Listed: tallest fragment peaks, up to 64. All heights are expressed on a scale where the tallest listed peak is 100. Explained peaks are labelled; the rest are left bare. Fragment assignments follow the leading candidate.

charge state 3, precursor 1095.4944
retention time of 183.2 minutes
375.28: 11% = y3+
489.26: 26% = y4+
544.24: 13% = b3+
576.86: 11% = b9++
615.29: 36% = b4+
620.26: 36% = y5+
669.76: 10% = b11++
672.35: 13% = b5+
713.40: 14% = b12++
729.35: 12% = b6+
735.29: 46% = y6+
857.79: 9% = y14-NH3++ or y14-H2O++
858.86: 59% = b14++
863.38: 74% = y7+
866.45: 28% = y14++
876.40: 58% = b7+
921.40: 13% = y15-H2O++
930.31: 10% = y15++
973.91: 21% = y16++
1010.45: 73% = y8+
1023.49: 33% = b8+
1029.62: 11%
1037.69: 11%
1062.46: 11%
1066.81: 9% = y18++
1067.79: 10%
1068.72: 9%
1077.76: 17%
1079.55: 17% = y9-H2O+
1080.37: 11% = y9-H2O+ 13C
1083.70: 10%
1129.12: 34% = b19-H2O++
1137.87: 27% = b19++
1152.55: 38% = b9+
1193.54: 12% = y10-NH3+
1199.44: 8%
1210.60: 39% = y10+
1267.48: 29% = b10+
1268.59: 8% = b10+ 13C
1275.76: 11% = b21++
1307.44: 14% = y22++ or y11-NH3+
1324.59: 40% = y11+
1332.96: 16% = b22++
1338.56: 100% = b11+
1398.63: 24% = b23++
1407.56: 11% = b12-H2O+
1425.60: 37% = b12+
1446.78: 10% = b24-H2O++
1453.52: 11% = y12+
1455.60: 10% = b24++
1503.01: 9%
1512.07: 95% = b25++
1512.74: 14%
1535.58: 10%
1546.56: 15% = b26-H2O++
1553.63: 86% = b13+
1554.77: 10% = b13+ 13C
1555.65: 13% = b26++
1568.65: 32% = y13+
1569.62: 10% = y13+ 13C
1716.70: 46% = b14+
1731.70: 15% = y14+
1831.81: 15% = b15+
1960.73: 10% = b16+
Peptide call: [TMT6plex]-GQEAGGFFEDASQYDENLSFQDMNLSR - 99%
Formula: C138[13C]4H207N36[15N]O51S
Precursor mass error: +1.4 ppm
Share of listed intensity explained: 92%
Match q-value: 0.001
Organism: Homo sapiens
Observed mass: 3283.461 Da
Order taken from the database: G1-E3, L18-S19

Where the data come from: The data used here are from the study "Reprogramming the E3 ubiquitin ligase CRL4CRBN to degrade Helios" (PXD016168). Taxon: Homo sapiens. Sample conditions: run type: fraction series; strain: Jurkat; material: cells; health: T-cell acute lymphoblastic leukemia cell line; time: 4 hours; tmt channels: vehicle (DMSO) x3, ALV1 1 µM, ALV2 1 µM; fraction: 1. Peptides were produced with trypsin as the protease. Instrument: Orbitrap Fusion Lumos; fragmentation: CID. Fragment masses are of low resolution, good to about 0.5 m/z.